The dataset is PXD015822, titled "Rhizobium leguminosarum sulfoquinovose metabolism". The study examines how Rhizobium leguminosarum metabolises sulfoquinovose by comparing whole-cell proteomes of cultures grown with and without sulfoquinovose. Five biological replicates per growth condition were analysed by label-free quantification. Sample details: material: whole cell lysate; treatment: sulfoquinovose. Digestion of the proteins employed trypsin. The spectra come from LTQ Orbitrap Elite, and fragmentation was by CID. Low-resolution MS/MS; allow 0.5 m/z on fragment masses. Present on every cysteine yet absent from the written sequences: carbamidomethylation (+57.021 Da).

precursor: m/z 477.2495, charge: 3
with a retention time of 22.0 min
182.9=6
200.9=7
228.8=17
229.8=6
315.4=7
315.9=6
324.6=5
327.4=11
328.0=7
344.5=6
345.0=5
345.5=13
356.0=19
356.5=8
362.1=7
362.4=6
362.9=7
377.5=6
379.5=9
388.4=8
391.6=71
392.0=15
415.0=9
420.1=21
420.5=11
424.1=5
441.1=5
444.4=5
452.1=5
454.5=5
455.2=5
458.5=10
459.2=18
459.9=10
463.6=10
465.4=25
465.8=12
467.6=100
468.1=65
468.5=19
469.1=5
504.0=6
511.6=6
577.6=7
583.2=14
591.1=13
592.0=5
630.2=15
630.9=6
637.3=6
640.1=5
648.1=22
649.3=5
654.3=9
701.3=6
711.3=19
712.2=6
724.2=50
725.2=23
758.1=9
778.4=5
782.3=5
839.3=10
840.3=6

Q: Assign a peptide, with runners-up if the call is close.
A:
1. RVPVMAGAGSNNTR - confident

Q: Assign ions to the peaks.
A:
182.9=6 unknown
200.9=7 unknown
228.8=17 unknown
229.8=6 unknown
315.4=7 unknown
315.9=6 unknown
324.6=5 unknown
327.4=11 unknown
328.0=7 unknown
344.5=6 unknown
345.0=5 unknown
345.5=13 unknown
356.0=19 b7++
356.5=8 unknown
362.1=7 unknown
362.4=6 unknown
362.9=7 unknown
377.5=6 unknown
379.5=9 y8-H2O++
388.4=8 y8++
391.6=71 b8++
392.0=15 unknown
415.0=9 y9-H2O++
420.1=21 b9++
420.5=11 unknown
424.1=5 unknown
441.1=5 unknown
444.4=5 unknown
452.1=5 b4
454.5=5 unknown
455.2=5 unknown
458.5=10 unknown
459.2=18 unknown
459.9=10 unknown
463.6=10 b10++
465.4=25 unknown
465.8=12 unknown
467.6=100 unknown
468.1=65 unknown
468.5=19 unknown
469.1=5 unknown
504.0=6 y4
511.6=6 unknown
577.6=7 b12++
583.2=14 b5
591.1=13 y5
592.0=5 y5 isotope
630.2=15 y6-H2O
630.9=6 unknown
637.3=6 unknown
640.1=5 unknown
648.1=22 y6
649.3=5 y6 isotope
654.3=9 b6
701.3=6 unknown
711.3=19 b7
712.2=6 b7 isotope
724.2=50 unknown
725.2=23 unknown
758.1=9 unknown
778.4=5 unknown
782.3=5 b8
839.3=10 b9
840.3=6 b9 isotope

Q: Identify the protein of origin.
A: 4-hydroxy-tetrahydrodipicolinate synthase (dapA, A0A179BXP1, Rhizobium leguminosarum), residues 70 to 83; number of other genes with the same peptide: 1.

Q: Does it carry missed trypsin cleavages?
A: The peptide has 1, after R1.

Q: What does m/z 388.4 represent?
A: Ion: y8++. m/z: 388.4. Corresponds to the last 8 residues (GAGSNNTR), charge 2+.

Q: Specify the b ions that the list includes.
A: b4, b5, b6, b7, b8, b9, b10 and b12.